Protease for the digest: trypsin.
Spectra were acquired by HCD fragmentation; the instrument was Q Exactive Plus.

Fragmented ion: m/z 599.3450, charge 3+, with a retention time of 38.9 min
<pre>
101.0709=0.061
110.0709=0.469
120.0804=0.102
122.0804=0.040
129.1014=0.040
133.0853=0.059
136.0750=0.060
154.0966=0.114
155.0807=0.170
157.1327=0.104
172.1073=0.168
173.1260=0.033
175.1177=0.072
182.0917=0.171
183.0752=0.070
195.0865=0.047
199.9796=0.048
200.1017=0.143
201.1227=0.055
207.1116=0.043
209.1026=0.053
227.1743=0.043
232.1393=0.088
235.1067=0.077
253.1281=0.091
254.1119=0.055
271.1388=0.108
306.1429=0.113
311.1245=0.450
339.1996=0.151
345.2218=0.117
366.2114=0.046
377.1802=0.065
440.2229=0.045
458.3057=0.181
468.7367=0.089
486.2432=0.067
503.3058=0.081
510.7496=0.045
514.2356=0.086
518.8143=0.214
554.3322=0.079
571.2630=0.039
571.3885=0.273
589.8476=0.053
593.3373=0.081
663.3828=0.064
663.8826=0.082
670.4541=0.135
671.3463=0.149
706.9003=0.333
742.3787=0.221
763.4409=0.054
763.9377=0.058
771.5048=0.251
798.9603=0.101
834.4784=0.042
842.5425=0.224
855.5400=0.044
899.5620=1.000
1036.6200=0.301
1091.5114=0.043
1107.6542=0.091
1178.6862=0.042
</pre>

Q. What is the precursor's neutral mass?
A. 1795.013 Da, where the mass equals 3 times (m/z − 1.00728).

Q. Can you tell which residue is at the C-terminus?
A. Arginine, R.

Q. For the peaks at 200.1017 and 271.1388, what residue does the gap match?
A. For a gap of 71.0371, the match is alanine (A), with residue mass 71.0371.

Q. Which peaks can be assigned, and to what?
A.
175.1177  y1 +R
232.1393  y2 +G
345.2218  y3 +L
458.3057  y4 +L
571.3885  y5 +I
670.4541  y6 +V
771.5048  y7 +T
842.5425  y8 +A
899.5620  y9 +G
1036.6200  y10 +H
518.8143  y10++
1107.6542  y11 +A
554.3322  y11++
1178.6862  y12 +A
589.8476  y12++
663.3828  y13++ +F
706.9003  y14++ +S
763.4409  y15++ +I
798.9603  y16++ +A
834.4784  y17++ +A
200.1017  b2 +QA
271.1388  b3 +A
182.0917  b2-H2O
183.0752  b2-NH3
253.1281  b3-H2O
254.1119  b3-NH3
366.2114  b4-H2O
671.3463  b7-H2O
742.3787  b8-H2O
440.2229  b9-H2O++
468.7367  b10-H2O++
101.0709  a1
172.1073  a2
593.3373  p-H2O+++
173.1260  int IS-CO
195.0865  int HG
201.1227  int IS
207.1116  int SF-CO
209.1026  int AH
227.1743  int IL
235.1067  int SF
306.1429  int SFA
377.1802  int SFAA
110.0709  imm H
120.0804  imm F
663.8826  y13++ isotope
763.9377  y15++ isotope

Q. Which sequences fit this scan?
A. {"QAAISFAAHGATVILLGR": 0.99}

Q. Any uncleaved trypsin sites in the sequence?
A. There are none.

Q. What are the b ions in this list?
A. b2 and b3.